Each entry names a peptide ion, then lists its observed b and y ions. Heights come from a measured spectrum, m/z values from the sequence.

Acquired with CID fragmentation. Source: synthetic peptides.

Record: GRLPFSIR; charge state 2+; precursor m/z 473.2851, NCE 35
175.119[370] y1;
212.637[20] b4^2+;
214.130[350] b2;
288.203[60] y2;
310.182[360] y5^2+;
327.214[130] b3;
329.687[50] b6^2+;
366.724[70] y6^2+;
375.235[120] y3;
386.229[110] b7^2+;
444.774[190] y7^2+;
522.303[80] y4;
571.335[130] b5;
619.356[1000] y5;
658.367[430] b6;
732.440[650] y6;
771.451[680] b7

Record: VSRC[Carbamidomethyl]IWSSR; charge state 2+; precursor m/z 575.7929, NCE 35
175.119[189] y1;
187.108[54] b2;
262.151[108] y2;
308.665[27] b5^2+;
343.209[270] b3;
349.183[351] y3;
401.705[54] b6^2+;
404.692[27] y6^2+;
445.221[81] b7^2+;
482.743[270] y7^2+;
488.737[81] b8^2+;
503.239[243] b4;
526.259[243] y8^2+;
535.262[865] y4;
616.324[378] b5;
648.346[487] y5;
802.403[703] b6;
808.377[1000] y6;
889.435[324] b7;
976.467[432] b8

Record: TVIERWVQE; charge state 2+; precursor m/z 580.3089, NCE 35
201.123[180] b2;
276.119[290] y2;
314.207[50] b3;
359.188[20] y5^2+;
375.187[60] y3;
393.219[30] b6^2+;
423.709[20] y6^2+;
443.250[130] b4;
480.251[550] y7^2+;
506.782[920] b8^2+;
529.785[120] y8^2+;
561.267[170] y4;
599.351[120] b5;
717.368[150] y5;
785.430[200] b6;
846.410[240] y6;
884.499[1000] b7;
959.495[600] y7;
1012.557[300] b8

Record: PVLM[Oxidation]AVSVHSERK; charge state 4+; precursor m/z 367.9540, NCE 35
281.487[20] y7^3+;
310.213[30] b3;
314.510[70] y8^3+;
328.677[20] y5^2+;
378.212[10] y6^2+;
421.728[1000] y7^2+;
457.248[40] b4;
457.919[20] y12^3+;
471.262[90] y8^2+;
506.780[110] y9^2+;
528.285[140] b5